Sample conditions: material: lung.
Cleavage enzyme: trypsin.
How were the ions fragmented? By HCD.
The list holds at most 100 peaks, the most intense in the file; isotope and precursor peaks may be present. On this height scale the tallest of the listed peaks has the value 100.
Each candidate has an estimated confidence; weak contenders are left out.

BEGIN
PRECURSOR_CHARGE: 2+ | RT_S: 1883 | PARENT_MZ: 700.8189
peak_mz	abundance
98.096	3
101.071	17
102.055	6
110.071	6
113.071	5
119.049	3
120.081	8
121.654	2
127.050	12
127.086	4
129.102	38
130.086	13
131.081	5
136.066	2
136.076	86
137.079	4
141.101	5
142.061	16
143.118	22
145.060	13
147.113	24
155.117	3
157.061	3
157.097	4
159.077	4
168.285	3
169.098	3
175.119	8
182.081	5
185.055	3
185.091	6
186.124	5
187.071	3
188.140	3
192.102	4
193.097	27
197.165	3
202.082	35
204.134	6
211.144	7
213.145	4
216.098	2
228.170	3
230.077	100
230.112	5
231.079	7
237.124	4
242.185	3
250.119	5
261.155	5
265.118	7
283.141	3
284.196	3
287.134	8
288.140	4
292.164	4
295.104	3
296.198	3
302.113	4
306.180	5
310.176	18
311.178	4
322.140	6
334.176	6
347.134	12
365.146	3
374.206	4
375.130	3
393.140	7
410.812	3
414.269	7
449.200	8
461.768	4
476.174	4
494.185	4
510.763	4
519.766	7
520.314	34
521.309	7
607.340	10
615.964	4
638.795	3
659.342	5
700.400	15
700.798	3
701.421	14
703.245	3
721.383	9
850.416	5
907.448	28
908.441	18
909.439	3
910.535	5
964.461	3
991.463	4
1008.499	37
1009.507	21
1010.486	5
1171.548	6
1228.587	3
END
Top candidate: [Carbamidomethyl]-DGYTGENSPLYK (confidence 85%)
Modified residues: carbamidomethylation on the N-terminus
Elemental formula: C61H89N15O23
Precursor error: -1.7 ppm
Observed mass: 1399.623 Da
Assignments:
230.077	b2
136.076	immonium Y
129.102	y1-H2O
1008.499	y9
202.082	a2
520.314	y4
907.448	y8
147.113	y1
1009.507	y9 isotope
310.176	y2
145.060	a1
130.086	y1-NH3
607.340	y5
721.383	y6
265.118	internal YT
211.144	internal PL
231.079	b2 isotope
393.140	b3
185.091	internal SP
1171.548	y10
102.055	immonium E
322.140	internal GYT
131.081	internal TG-CO
850.416	y7
159.077	internal TG
374.206	internal PLY
494.185	b4
476.174	b4-H2O
137.079	immonium Y isotope
991.463	y9-NH3
311.178	y2 isotope
157.097	internal SP-CO
292.164	y2-H2O
237.124	internal YT-CO
1228.587	y11
187.071	internal GE
365.146	a3
375.130	b3-H2O